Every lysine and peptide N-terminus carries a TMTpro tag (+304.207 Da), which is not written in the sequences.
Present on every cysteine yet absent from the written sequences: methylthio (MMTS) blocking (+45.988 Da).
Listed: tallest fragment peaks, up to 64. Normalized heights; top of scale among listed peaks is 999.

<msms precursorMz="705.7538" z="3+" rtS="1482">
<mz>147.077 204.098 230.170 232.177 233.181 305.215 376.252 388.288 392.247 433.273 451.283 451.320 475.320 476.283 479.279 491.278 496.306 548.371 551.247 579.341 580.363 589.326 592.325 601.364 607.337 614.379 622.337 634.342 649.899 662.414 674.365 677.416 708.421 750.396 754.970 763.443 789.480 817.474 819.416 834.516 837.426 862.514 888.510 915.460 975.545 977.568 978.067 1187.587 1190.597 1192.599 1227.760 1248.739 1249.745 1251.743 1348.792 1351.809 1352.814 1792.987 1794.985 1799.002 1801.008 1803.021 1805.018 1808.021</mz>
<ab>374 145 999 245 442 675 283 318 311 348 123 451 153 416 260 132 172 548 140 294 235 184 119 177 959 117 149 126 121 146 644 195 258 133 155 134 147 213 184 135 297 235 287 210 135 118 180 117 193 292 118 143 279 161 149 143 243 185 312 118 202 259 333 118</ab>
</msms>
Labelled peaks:
* 451.320 = y1+ +K
* 580.363 = y2+ +E
* 708.421 = y3+ +Q
* 1227.760 = y5+ +SK
* 614.379 = y5++
* 649.899 = y6++ +A
* 754.970 = y8++ +PL
* 862.514 = y10++ +SQ
* 392.247 = b1+ +S
* 479.279 = b2+ +S
* 607.337 = b3+ +Q
* 817.474 = b5+ +PL
* 888.510 = b6+ +A
* 975.545 = b7+ +S
* 589.326 = b3-H2O+
* 451.283 = a2+
* 579.341 = a3+
* 789.480 = a5+
* 305.215 = whole tag
Peptide call: SSQPLASKQEK (99%)
PTMs: only the fixed ones | Chemical formula: C74[13C]21H162N18[15N]6O28 | Monoisotopic mass: 2114.2517 Da | Cleavages seen: 9 of 10 | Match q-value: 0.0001 | Protein: High mobility group protein HMG-I/HMG-Y (HMGA1, P17096) | Position in protein: 8-18 | Species: Homo sapiens | Precursor neutral mass: 2114.240 Da | Order taken from the database: P4-L5

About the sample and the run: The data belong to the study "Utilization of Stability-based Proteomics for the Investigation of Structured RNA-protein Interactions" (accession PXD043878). Sample source (organism): Homo sapiens. Conditions of this sample: strain: LNCaP; material: nuclear lysate. Protein digestion was performed with trypsin. Which instrument and fragmentation? Orbitrap Exploris 480 and HCD.